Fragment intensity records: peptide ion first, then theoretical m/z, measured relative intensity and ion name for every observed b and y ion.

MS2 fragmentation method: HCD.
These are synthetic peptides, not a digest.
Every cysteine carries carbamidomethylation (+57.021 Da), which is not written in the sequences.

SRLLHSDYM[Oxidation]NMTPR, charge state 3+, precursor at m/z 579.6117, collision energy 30
1130.460 (I=11) = y9;
1043.428 (I=9) = y8;
972.490 (I=8) = b8;
928.402 (I=14) = y7;
809.426 (I=17) = b7;
765.338 (I=21) = y6;
733.332 (I=1) = b12 2+;
694.399 (I=2) = b6;
682.808 (I=3) = b11 2+;
618.303 (I=15) = y5;
617.288 (I=7) = b10 2+;
607.367 (I=24) = b5;
565.734 (I=1) = y9 2+;
560.266 (I=8) = b9 2+;
504.260 (I=7) = y4;
486.749 (I=38) = b8 2+;
470.309 (I=30) = b4;
464.704 (I=2) = y7 2+;
405.217 (I=100) = b7 2+;
383.173 (I=1) = y6 2+;
373.219 (I=12) = y3;
357.224 (I=3) = b3;
347.703 (I=17) = b6 2+;
304.187 (I=36) = b5 2+;
272.172 (I=13) = y2;
244.140 (I=3) = b2;
175.119 (I=7) = y1

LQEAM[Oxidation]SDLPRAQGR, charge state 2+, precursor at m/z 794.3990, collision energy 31
1413.679 (I=5) = b13;
999.533 (I=4) = y9;
904.408 (I=4) = b8;
797.474 (I=77) = y7;
791.324 (I=23) = b7;
737.857 (I=4) = y13 2+;
684.390 (I=14) = y6;
673.828 (I=7) = y12 2+;
609.306 (I=20) = y11 2+;
589.265 (I=3) = b5;
500.270 (I=5) = y9 2+;
456.754 (I=4) = y8 2+;
442.230 (I=7) = b4;
431.236 (I=10) = y4;
399.241 (I=100) = y7 2+;
371.193 (I=13) = b3;
360.199 (I=4) = y3;
242.150 (I=21) = b2;
232.140 (I=5) = y2;
175.119 (I=15) = y1

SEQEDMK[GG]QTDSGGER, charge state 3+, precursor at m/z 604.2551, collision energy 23
1090.447 (I=5) = b8;
962.388 (I=13) = b7;
862.363 (I=2) = y14 2+;
849.370 (I=21) = y8;
797.842 (I=100) = y13 2+;
733.812 (I=57) = y12 2+;
725.791 (I=4) = b12 2+;
721.311 (I=60) = y7;
720.250 (I=15) = b6;
697.280 (I=5) = b11 2+;
669.291 (I=33) = y11 2+;
653.764 (I=14) = b10 2+;
620.263 (I=52) = y6;
611.778 (I=20) = y10 2+;
596.251 (I=16) = b9 2+;
589.210 (I=12) = b5;
546.257 (I=30) = y9 2+;
545.727 (I=25) = b8 2+;
505.237 (I=42) = y5;
481.698 (I=10) = b7 2+;
474.183 (I=12) = b4;
425.188 (I=17) = y8 2+;
418.204 (I=20) = y4;
361.159 (I=7) = y7 2+;
345.140 (I=20) = b3;
310.635 (I=1) = y6 2+;
253.122 (I=1) = y5 2+;
217.082 (I=70) = b2;
175.119 (I=2) = y1

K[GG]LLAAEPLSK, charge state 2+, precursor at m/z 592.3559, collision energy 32
1037.599 (I=1) = b9;
950.567 (I=3) = b8;
941.567 (I=19) = y9;
837.483 (I=1) = b7;
828.483 (I=100) = y8;
740.430 (I=18) = b6;
715.398 (I=58) = y7;
644.361 (I=26) = y6;
611.388 (I=5) = b5;
573.324 (I=10) = y5;
540.350 (I=9) = b4;
469.313 (I=34) = b3;
444.282 (I=96) = y4;
419.245 (I=2) = b7 2+;
356.229 (I=26) = b2;
347.229 (I=3) = y3;
234.145 (I=29) = y2;
147.113 (I=7) = y1

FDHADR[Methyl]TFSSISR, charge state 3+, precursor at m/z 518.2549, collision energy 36
797.415 (I=9) = y7;
703.345 (I=19) = y12 2+;
696.367 (I=9) = y6;
645.831 (I=39) = y11 2+;
577.302 (I=100) = y10 2+;
549.299 (I=17) = y5;
541.783 (I=21) = y9 2+;
484.270 (I=21) = y8 2+;
462.267 (I=9) = y4;
429.199 (I=2) = b7 2+;
400.162 (I=6) = b3;
378.675 (I=2) = b6 2+;
375.235 (I=3) = y3;
263.103 (I=3) = b2;
262.151 (I=3) = y2;
175.119 (I=12) = y1

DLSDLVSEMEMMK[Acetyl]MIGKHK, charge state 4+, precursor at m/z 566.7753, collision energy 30
1014.559 (I=5) = y8;
917.458 (I=5) = y15 2+;
883.518 (I=11) = y7;
860.916 (I=22) = y14 2+;
811.382 (I=100) = y13 2+;
767.866 (I=21) = y12 2+;
713.413 (I=6) = y6;
703.345 (I=68) = y11 2+;
643.330 (I=3) = b6;
637.825 (I=43) = y10 2+;
582.372 (I=4) = y5;
573.303 (I=29) = y9 2+;
544.261 (I=23) = b5;
507.783 (I=21) = y8 2+;
469.288 (I=13) = y4;
442.263 (I=6) = y7 2+;
431.177 (I=26) = b4;
316.150 (I=27) = b3;
284.172 (I=10) = y2;
229.118 (I=26) = b2;
147.113 (I=5) = y1

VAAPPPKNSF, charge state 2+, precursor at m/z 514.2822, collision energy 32
928.489 (I=2) = y9;
857.452 (I=8) = y8;
786.414 (I=73) = y7;
689.362 (I=98) = y6;
592.309 (I=25) = y5;
495.256 (I=2) = y4;
429.229 (I=3) = y8 2+;
393.711 (I=100) = y7 2+;
345.184 (I=26) = y6 2+;
339.203 (I=2) = b4;
296.658 (I=1) = y5 2+;
253.118 (I=3) = y2;
242.150 (I=17) = b3;
171.113 (I=65) = b2;
166.086 (I=6) = y1

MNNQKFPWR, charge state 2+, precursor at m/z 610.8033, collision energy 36
1089.559 (I=9) = y8;
975.516 (I=22) = y7;
861.473 (I=20) = y6;
763.356 (I=5) = b6;
733.414 (I=46) = y5;
605.319 (I=88) = y4;
545.283 (I=10) = y8 2+;
488.262 (I=3) = y7 2+;
458.251 (I=100) = y3;
361.198 (I=10) = y2;
360.134 (I=12) = b3;
246.091 (I=27) = b2;
175.119 (I=45) = y1

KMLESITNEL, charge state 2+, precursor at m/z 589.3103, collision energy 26
1046.519 (I=100) = b9;
918.478 (I=33) = y8;
917.476 (I=81) = b8;
803.433 (I=58) = b7;
702.385 (I=90) = b6;
523.763 (I=50) = b9 2+;
502.269 (I=30) = b4;
476.235 (I=24) = y4;
375.187 (I=9) = y3;
373.227 (I=21) = b3;
261.145 (I=17) = y2;
260.143 (I=6) = b2;
132.102 (I=55) = y1

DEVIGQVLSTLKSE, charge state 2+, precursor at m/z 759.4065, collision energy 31
1174.668 (I=39) = y11;
1061.584 (I=70) = y10;
1004.562 (I=9) = y9;
876.504 (I=18) = y8;
854.462 (I=7) = b8;
777.435 (I=27) = y7;
741.378 (I=10) = b7;
664.351 (I=23) = y6;
577.319 (I=11) = y5;
476.271 (I=7) = y4;
457.229 (I=13) = b4;
363.187 (I=19) = y3;
344.145 (I=88) = b3;
245.077 (I=100) = b2;
235.092 (I=17) = y2

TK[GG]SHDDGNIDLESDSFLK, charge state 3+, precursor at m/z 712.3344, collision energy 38
1197.513 (I=26) = b10;
1082.486 (I=8) = b9;
1053.510 (I=54) = y9;
969.402 (I=100) = b8;
938.483 (I=45) = y8;
855.359 (I=32) = b7;
825.399 (I=62) = y7;
798.338 (I=13) = b6;
696.356 (I=76) = y6;
683.311 (I=21) = b5;
609.324 (I=34) = y5;
599.260 (I=10) = b10 2+;
568.284 (I=12) = b4;
494.297 (I=62) = y4;
485.205 (I=27) = b8 2+;
431.225 (I=8) = b3;
428.183 (I=20) = b7 2+;
407.265 (I=24) = y3;
399.672 (I=10) = b6 2+;
344.193 (I=12) = b2;
342.159 (I=6) = b5 2+;
260.197 (I=50) = y2;
147.113 (I=63) = y1

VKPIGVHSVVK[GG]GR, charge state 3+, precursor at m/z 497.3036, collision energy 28
1052.596 (I=2) = y9;
896.506 (I=5) = y7;
759.447 (I=5) = y6;
695.917 (I=1) = y12 2+;
672.415 (I=2) = y5;
631.870 (I=100) = y11 2+;
583.344 (I=3) = y10 2+;
573.347 (I=3) = y4;
526.802 (I=6) = y9 2+;
474.278 (I=1) = y3;
448.757 (I=2) = y7 2+;
228.171 (I=7) = b2

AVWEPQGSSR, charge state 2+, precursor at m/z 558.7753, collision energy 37
946.438 (I=22) = y8;
760.358 (I=17) = y7;
631.316 (I=100) = y6;
534.263 (I=8) = y5;
486.235 (I=3) = b4;
406.204 (I=9) = y4;
357.192 (I=4) = b3;
316.162 (I=14) = y6 2+;
262.151 (I=1) = y2;
175.119 (I=10) = y1;
171.113 (I=5) = b2

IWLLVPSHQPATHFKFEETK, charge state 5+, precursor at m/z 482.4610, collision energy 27
1334.674 (I=3) = y11;
928.477 (I=4) = y7;
892.442 (I=15) = y15 2+;
843.915 (I=5) = y14 2+;
800.399 (I=5) = y13 2+;
781.409 (I=4) = y6;
731.870 (I=3) = y12 2+;
703.709 (I=3) = y18 3+;
667.841 (I=23) = y11 2+;
666.014 (I=4) = y17 3+;
653.314 (I=4) = y5;
628.320 (I=30) = y16 3+;
619.314 (I=2) = y10 2+;
595.297 (I=100) = y15 3+;
583.796 (I=2) = y9 2+;
562.946 (I=6) = y14 3+;
533.935 (I=12) = y13 3+;
533.272 (I=3) = y8 2+;
526.339 (I=6) = b4;
464.742 (I=3) = y7 2+;
445.563 (I=2) = y11 3+;
413.255 (I=20) = b3;
377.203 (I=1) = y3;
300.171 (I=28) = b2;
248.160 (I=13) = y2;
147.113 (I=3) = y1